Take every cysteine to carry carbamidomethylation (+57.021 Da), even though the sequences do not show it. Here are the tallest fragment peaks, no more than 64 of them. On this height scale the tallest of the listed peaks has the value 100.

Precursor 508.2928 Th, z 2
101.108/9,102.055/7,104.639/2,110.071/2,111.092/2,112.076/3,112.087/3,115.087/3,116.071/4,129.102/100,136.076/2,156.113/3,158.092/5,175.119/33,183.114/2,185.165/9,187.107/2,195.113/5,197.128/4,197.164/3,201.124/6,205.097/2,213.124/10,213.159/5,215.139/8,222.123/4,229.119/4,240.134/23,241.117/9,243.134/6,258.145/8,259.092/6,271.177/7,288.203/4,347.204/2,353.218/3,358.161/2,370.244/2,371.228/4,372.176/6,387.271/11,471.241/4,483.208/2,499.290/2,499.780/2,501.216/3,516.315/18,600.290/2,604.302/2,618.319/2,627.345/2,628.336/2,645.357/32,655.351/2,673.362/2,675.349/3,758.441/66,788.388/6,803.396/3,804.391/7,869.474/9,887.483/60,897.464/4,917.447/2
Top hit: KEIEEVIR
Estimated confidence: secure, 99%
Alternatives: nothing close
Formula: C44H78N12O15
Precursor mass error: +0.1 ppm
Share of listed intensity explained: 66%
Backbone bonds with an ion: 7 of 7
Species: Bordetella bronchiseptica
Order not shown by the fragments: none
Peak identities:
175.12  y(1)
288.20  y(2)
387.27  y(3)
516.32  y(4)
645.36  y(5)
758.44  y(6)
887.48  y(7)
258.15  b(2)
371.23  b(3)
158.09  y(1)-NH3
271.18  y(2)-NH3
370.24  y(3)-NH3
627.35  y(5)-H2O
628.34  y(5)-NH3
869.47  y(7)-H2O
240.13  b(2)-H2O
241.12  b(2)-NH3
353.22  b(3)-H2O
101.11  a(1)
499.29  parent-H2O²⁺
499.78  parent-NH3²⁺
185.17  internal-VI-CO
201.12  internal-EV-CO
213.16  internal-VI
215.14  internal-EI-CO
229.12  internal-EV
243.13  internal-EI
259.09  internal-EE
358.16  internal-EEV
372.18  internal-EIE
471.24  internal-IEEV
501.22  internal-EIEE
102.06  immonium E
112.09  immonium R-NH3

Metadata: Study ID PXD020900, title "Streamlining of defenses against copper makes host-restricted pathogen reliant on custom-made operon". Origin (species): Bordetella bronchiseptica. The study examines how Bordetella species cope with copper excess. Bacteria grown in Stainer-Scholte medium with or without 2 mM CuSO4 were analysed by shotgun proteomics of soluble and insoluble fractions to find copper-induced proteins. Conditions of this sample: material: cells; medium: Stainer-Scholte medium. The proteins were cleaved with trypsin. The instrument was Q Exactive.